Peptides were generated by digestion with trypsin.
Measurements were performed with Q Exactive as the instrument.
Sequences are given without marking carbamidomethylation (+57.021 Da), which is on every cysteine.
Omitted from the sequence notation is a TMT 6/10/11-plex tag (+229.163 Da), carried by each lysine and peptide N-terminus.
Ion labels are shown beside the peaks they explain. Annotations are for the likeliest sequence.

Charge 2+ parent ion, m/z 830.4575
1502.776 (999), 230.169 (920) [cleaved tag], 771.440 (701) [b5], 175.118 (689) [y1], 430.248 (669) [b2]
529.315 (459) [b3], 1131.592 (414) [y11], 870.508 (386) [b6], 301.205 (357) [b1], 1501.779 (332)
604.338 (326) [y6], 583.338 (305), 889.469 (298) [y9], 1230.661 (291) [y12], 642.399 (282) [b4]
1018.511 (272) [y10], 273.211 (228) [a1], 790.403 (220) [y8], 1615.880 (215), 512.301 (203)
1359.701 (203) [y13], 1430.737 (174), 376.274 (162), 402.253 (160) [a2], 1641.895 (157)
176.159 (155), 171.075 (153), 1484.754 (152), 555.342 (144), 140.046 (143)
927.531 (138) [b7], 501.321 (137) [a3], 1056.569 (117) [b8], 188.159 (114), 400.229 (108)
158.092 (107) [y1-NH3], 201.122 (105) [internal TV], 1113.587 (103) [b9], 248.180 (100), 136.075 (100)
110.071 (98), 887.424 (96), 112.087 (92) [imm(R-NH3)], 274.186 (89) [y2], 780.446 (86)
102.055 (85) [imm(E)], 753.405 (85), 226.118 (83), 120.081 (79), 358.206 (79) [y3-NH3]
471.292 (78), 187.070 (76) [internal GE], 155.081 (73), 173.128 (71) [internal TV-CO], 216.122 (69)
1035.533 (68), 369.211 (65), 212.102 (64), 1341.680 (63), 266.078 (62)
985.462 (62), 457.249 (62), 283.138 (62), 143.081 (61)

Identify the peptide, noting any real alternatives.
AEVLEVGEGTATVR (prob. 0.99)

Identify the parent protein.
Tudor domain-containing protein (NEMVEDRAFT_v1g245679, A7SJJ0), residues 2502 to 2515.

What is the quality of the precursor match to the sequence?
Using the theoretical m/z of 830.4594, one obtains an error of -2.3 ppm.

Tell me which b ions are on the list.
b1, b2, b3, b4, b5, b6, b7, b8 and b9.

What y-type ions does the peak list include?
y1, y2, y6, y8, y9, y10, y11, y12 and y13.